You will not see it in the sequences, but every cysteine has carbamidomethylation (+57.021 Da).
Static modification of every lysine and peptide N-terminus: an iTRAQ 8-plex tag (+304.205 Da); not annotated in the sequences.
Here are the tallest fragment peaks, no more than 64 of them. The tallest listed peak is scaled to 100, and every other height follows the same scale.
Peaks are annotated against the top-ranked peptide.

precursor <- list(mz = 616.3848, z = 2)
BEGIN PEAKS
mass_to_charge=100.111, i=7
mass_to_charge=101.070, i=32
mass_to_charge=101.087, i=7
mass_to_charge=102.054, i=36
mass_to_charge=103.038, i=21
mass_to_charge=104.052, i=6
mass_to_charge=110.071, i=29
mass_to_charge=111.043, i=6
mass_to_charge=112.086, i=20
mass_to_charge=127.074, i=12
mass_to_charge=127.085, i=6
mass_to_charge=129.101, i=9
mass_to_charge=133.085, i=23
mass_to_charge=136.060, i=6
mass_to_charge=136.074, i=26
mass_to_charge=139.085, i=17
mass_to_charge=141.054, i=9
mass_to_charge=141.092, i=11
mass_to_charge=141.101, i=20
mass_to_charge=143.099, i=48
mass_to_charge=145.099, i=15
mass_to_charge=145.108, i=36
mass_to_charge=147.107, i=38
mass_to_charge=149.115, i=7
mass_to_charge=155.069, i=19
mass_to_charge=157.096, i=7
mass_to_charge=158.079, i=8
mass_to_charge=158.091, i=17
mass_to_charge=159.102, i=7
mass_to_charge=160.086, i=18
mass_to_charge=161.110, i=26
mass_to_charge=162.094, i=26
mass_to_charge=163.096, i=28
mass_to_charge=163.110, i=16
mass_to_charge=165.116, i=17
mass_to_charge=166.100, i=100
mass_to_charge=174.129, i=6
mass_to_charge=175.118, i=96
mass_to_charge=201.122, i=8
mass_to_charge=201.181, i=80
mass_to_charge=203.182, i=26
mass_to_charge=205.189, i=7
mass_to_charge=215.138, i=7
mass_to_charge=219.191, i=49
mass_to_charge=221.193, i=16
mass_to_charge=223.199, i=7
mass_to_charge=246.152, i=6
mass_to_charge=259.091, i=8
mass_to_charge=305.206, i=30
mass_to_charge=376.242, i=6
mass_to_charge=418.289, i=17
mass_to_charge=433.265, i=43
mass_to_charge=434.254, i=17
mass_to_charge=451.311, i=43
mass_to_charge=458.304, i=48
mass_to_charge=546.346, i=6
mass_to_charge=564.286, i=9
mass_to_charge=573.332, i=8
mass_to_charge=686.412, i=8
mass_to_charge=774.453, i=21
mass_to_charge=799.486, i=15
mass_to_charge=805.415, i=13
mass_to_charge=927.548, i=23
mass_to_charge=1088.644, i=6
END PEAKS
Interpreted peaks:
101.070,imm Q
112.086,imm R-NH3
158.091,y1-NH3
175.118,y1
246.152,y2
305.206,intact tag
433.265,b1
458.304,y4
546.346,b2
573.332,y5
686.412,y6
774.453,b4
799.486,y7
ID: QLLDIVAR (confident)
Modified residues: only the fixed ones
Elemental formula: C48[13C]7H98N15[15N]O15
Mass error: -4.2 ppm
Explained intensity: 26%
Bonds covered: 6 of 7
Organism: Drosophila melanogaster
Neutral mass: 1230.755 Da

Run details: Organism of origin: Drosophila melanogaster. Sample details: material: male reproductive system (testis, accessory gland, ejaculatory duct, ejaculatory bulb); extract: TiO2 phosphopeptide enrichment; mixed conditions: Wolbachia wMel-infected and uninfected males, 3 replicates each. The proteins were cleaved with trypsin. Data were collected with HCD fragmentation on Q Exactive HF.